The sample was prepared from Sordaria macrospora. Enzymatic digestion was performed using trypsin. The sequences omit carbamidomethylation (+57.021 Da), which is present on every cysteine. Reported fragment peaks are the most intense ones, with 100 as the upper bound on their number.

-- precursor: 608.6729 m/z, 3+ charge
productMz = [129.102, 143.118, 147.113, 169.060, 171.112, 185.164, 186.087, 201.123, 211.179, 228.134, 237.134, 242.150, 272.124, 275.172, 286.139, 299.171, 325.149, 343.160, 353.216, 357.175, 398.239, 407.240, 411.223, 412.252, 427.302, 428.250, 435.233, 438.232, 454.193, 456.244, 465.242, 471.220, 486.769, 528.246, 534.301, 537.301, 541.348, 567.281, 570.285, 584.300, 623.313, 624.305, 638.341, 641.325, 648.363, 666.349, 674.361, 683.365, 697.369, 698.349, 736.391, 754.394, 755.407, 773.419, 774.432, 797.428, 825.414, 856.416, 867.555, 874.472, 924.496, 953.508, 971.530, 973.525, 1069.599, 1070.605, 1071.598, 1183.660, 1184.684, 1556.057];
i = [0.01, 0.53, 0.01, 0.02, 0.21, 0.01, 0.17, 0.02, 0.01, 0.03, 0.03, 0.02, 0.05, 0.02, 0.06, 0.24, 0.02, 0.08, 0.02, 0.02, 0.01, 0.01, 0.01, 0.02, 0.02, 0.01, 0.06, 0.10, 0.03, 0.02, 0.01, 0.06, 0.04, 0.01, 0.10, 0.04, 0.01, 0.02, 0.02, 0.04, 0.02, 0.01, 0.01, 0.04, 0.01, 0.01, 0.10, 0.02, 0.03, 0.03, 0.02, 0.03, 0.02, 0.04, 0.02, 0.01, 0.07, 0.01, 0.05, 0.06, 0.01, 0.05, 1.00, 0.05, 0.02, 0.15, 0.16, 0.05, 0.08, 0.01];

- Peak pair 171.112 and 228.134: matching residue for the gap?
  A gap of 57.022 fits glycine (G), residue mass 57.021.

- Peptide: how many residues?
  Residue count: 18.

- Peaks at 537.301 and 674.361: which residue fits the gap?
  The gap amounts to 137.060; the matching residue is histidine (H) at residue mass 137.059.

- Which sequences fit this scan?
  AVGDLGQIVPTVHVYGAK
Estimated probability: 0.99

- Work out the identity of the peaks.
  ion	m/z
y1-18	129.102
a2	143.118
y1	147.113
b2	171.112
internal GQ	186.087
y2-17	201.123
b3	228.134
internal VH	237.134
internal QI	242.150
internal VGD	272.124
y3	275.172
internal GDL	286.139
internal LGQ	299.171
b4-18	325.149
b4	343.160
internal GQIV	398.239
internal LGQI	412.252
a5	428.250
internal PTVH	435.233
y4	438.232
b5	456.244
internal PTVHV	534.301
y5	537.301
b7-18	623.313
b7-17	624.305
b7	641.325
y6	674.361
internal PTVHVY	697.369
b8-18	736.391
y7	773.419
y8	874.472
y9-18	953.508
y9	971.530
y10	1070.605

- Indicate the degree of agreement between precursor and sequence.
  By calculation the m/z is 608.6720, which means an error of +1.5 ppm.

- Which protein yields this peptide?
  Serine hydrolase domain-containing protein (SMACR_03778, A0A8S8ZE55), residues 238 to 255.

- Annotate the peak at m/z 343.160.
  m/z 343.160 is identified as b4, representing the first 4 residues (AVGD), charge 1+.

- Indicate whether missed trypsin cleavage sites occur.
  None present.